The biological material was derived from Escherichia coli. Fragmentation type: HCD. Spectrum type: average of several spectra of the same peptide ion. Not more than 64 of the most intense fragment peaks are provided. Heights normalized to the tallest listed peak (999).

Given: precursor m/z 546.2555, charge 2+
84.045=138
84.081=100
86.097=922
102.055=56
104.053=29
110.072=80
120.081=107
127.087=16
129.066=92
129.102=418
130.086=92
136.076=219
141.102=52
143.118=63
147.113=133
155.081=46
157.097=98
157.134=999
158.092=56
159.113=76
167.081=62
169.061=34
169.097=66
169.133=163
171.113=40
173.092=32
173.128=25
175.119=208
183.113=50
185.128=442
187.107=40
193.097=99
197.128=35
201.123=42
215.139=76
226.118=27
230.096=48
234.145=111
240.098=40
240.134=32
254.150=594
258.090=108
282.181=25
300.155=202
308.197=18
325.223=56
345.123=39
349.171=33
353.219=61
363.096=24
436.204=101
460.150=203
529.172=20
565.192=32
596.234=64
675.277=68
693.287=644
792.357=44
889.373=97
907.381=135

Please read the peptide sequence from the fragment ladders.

Since the precursor at m/z 546.2555 has charge 2+, its neutral mass is 1090.496 Da.

For the y series, read from the C-terminus and start from water plus a proton (19.018):
y1 147.113: +128.095 = K
y2 234.145: +87.032 = S
y3 349.171: +115.026 = D
y4 436.204: +87.033 = S
y? 596.234: +160.030 = tentatively C + G, order unknown
y? 693.287: +97.053 = P
y? 792.357: +99.070 = V
y? 907.381: +115.024 = perhaps D
Final y -> MH+: 184.12 = tentatively A + L/I, order unknown

b series, read from the N-terminus, beginning at a proton (1.007):
b2 185.128: +184.121 = tentatively A + L/I, order unknown
b3 300.155: +115.027 = perhaps D

The steps fix [184.121 Da][115.027 Da]VP[160.030 Da]SDSK, where a mass stands for residues that they leave open.

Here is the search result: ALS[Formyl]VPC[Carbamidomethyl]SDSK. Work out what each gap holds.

The gap of 184.121 is AL, calculated 184.121.
The gap of 115.027 is S[Formyl], calculated 115.027.
The gap of 160.030 is C[Carbamidomethyl], calculated 160.031.
Total: 1090.496 Da calculated, 1090.496 Da from the precursor.

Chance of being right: 0.99
Peak identities: [(157.134, "a2"), (86.097, "imm L/I"), (693.287, "y6"), (185.128, "b2"), (129.102, "y1-H2O"), (460.150, "internal-PC[Carbamidomethyl]SD"), (300.155, "b3"), (169.133, "internal-VP-CO"), (907.381, "y8"), (147.113, "y1"), (234.145, "y2"), (258.090, "internal-PC[Carbamidomethyl]"), (436.204, "y4"), (84.081, "imm K-NH3"), (889.373, "y8-H2O"), (130.086, "y1-NH3"), (675.277, "y6-H2O"), (596.234, "y5"), (230.096, "internal-PC[Carbamidomethyl]-CO"), (792.357, "y7"), (345.123, "internal-PC[Carbamidomethyl]S"), (197.128, "internal-VP"), (349.171, "y3"), (363.096, "internal-C[Carbamidomethyl]SD")]